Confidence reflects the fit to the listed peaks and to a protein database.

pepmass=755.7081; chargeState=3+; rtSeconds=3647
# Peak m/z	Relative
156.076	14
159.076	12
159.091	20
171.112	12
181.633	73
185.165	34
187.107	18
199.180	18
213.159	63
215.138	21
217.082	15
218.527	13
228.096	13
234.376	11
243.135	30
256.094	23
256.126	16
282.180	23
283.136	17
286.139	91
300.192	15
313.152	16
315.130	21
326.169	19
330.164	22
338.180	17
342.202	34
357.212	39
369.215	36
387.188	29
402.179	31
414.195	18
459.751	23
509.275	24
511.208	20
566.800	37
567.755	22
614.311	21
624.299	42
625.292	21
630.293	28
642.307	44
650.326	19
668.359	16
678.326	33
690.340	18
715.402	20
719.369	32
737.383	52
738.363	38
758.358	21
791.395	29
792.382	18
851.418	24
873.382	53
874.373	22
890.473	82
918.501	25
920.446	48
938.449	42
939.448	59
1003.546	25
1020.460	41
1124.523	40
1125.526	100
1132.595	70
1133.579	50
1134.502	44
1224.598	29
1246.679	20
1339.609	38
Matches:
- IVPHNDTLIELFDQDIVM(ox)H: 0.99
PTMs: oxidation on M18; Formula: C101H157N25O32S; Monoisotopic mass: 2264.1147 Da; Intensity explained: 25%; Bonds covered: 10 of 18; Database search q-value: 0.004; Source protein: Intermembrane lipid transfer protein VPS13 (VPS13, Q07878); Residues: 995-1013; Precursor neutral mass: 2264.102 Da; Peptide ends: one end was not made by the enzyme; Stretches of unproven order: I1-V2, P3-L8, D15-I16, V17-M18
Interpreted peaks: 156.076 y1, 402.179 y3, 630.293 y5, 758.358 y6, 873.382 y7, 1020.460 y8, 213.159 b2, 890.473 b8, 1003.546 b9, 1132.595 b10, 566.800 b10^2, 338.180 y3-CH4SO, 215.138 b4-H2O^2, 330.164 b6-NH3^2, 185.165 a2

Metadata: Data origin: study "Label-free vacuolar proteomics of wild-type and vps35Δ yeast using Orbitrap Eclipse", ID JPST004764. The sample derives from Saccharomyces cerevisiae. Conditions of this sample: strain: BY4741; material: isolated vacuoles; genotype: wild type; time: stationary phase. Enzyme: trypsin. Which instrument and fragmentation? Orbitrap Eclipse and HCD.